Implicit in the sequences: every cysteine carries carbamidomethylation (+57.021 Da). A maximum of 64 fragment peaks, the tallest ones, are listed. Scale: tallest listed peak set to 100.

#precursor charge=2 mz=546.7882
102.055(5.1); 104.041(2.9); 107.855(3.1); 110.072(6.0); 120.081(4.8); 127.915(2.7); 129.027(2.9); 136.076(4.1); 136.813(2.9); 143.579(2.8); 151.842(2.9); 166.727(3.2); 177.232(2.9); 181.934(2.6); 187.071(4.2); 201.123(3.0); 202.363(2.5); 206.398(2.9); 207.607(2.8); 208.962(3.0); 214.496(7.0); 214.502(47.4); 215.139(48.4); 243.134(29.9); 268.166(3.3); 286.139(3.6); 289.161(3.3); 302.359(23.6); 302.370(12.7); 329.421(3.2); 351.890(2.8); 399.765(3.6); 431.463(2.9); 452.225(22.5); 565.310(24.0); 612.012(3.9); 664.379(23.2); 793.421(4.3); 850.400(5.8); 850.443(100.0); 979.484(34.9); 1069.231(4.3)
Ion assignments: {"289.161": "y_2 +NR", "452.225": "y_3 +Y", "565.310": "y_4 +L", "664.379": "y_5 +V", "793.421": "y_6 +E", "850.443": "y_7 +G", "979.484": "y_8 +E", "243.134": "b_2 +IE", "215.139": "a_2", "187.071": "internal-EG", "286.139": "internal-GEV", "102.055": "imm E", "136.076": "imm Y"}
Interpretation: IEGEVLYNR
Chance of being right: 99%
Chemical formula: C48H77N13O16 | Theoretical neutral mass: 1091.5611 Da | Matched intensity: 64% | Precursor neutral mass: 1091.562 Da

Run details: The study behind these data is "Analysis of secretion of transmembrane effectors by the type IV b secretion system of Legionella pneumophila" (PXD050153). The sample under study is from Legionella pneumophila. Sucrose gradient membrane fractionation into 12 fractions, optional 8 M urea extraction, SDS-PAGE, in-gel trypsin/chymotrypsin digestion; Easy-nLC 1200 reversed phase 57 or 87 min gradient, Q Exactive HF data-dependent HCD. Digestion protease: trypsin. Fragmentation used: HCD.